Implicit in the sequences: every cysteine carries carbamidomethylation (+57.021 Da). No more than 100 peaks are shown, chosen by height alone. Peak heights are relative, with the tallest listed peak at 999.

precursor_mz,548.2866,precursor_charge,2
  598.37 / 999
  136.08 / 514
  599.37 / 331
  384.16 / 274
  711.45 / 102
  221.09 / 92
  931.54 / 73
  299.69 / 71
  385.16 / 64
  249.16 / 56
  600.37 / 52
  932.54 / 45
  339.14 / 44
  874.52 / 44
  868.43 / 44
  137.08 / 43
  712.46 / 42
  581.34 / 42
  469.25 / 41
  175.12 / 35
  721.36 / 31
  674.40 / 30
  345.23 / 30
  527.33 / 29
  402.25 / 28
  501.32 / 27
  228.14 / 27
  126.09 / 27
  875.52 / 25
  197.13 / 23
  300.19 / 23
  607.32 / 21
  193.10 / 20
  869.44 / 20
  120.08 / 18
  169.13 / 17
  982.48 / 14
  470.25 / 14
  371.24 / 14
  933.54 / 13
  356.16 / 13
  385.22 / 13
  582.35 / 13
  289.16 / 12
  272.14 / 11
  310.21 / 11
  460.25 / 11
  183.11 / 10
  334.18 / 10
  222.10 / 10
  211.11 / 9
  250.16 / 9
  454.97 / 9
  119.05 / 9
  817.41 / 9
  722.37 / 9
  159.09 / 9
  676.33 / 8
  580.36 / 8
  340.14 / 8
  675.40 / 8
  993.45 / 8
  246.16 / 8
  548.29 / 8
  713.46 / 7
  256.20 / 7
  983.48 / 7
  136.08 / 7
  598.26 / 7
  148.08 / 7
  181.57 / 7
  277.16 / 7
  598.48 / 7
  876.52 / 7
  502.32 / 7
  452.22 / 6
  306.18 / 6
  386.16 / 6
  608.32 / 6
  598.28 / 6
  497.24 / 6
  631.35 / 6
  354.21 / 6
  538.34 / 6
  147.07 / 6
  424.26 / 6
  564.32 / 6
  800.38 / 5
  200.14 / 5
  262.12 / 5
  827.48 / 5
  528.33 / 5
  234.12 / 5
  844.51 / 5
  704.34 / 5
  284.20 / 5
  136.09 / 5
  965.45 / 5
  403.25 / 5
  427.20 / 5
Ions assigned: 868.43 -> y6+, 175.12 -> y1+, 721.36 -> y5+, 345.23 -> y2+, 228.14 -> b2+, 126.09 -> imm K(ac)-NH3, 607.32 -> y4+, 869.44 -> y6+ isotope, 120.08 -> imm F, 982.48 -> y7+, 460.25 -> y3+, 211.11 -> b2-NH3+, 722.37 -> y5+ isotope, 548.29 -> prec++, 983.48 -> y7+ isotope, 452.22 -> b7-H2O++, 608.32 -> y4+ isotope, 200.14 -> a2+, 704.34 -> y5-NH3+, 965.45 -> y7-NH3+
Proposed peptide: LNFNFDK[+42.0106]R
ID confidence: 90%
PTMs: acetylation on K7; Chemical formula: C50H74N14O14; Matched intensity: 9%; Backbone bonds with an ion: 7 of 7; Protein: Intermembrane lipid transfer protein VPS13 (VPS13, Q07878); Species: Saccharomyces cerevisiae; Measured neutral mass: 1094.559 Da; Stretches of unproven order: none

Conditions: The biological material was derived from Saccharomyces cerevisiae. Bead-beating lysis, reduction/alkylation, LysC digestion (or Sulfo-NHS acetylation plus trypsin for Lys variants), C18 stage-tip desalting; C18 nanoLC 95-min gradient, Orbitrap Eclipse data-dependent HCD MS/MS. Experimental condition: material: cells; medium: medium lacking leucine and uracil. Digestion enzyme: trypsin. Instrument and fragmentation method: Orbitrap Eclipse, HCD.